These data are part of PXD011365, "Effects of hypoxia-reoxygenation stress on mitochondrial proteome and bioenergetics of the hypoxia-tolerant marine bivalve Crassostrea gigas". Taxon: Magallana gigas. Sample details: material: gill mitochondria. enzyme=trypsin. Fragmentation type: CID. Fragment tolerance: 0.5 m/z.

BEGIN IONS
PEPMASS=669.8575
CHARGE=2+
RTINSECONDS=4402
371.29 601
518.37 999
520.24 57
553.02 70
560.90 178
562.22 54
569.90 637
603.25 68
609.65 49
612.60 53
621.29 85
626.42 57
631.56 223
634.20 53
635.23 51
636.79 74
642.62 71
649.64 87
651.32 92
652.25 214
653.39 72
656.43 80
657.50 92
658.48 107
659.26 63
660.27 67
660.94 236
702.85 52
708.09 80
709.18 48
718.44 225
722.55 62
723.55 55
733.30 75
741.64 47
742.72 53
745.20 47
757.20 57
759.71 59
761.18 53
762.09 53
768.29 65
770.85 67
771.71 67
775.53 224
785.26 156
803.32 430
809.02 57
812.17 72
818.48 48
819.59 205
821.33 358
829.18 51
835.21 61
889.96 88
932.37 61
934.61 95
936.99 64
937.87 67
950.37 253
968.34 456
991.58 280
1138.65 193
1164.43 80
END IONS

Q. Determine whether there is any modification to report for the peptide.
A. No.

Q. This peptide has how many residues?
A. 12 residues in total.

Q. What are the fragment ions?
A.
371.29 y3 +PVR
518.37 y4 +F
631.56 y5 +I
718.44 y6 +S
819.59 y7 +T
934.61 y8 +D
991.58 y9 +G
1138.65 y10 +F
569.90 y10^2
626.42 y11^2 +L
520.24 b5
621.29 b6 +T
821.33 b8 +SI
968.34 b9 +F
560.90 y10-H2O^2
603.25 b6-H2O
803.32 b8-H2O
950.37 b9-H2O
660.94 precursor-H2O^2

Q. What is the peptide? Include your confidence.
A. SLFGDTSIFPVR
Probability correct: 99%

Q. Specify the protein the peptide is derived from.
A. FAD dependent oxidoreductase domain-containing protein (A0A8W8KB29), residues 189 to 200; number of other genes with the same peptide: 1.

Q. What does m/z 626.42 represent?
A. m/z 626.42 represents y11^2, namely the last 11 residues (LFGDTSIFPVR), charge 2+.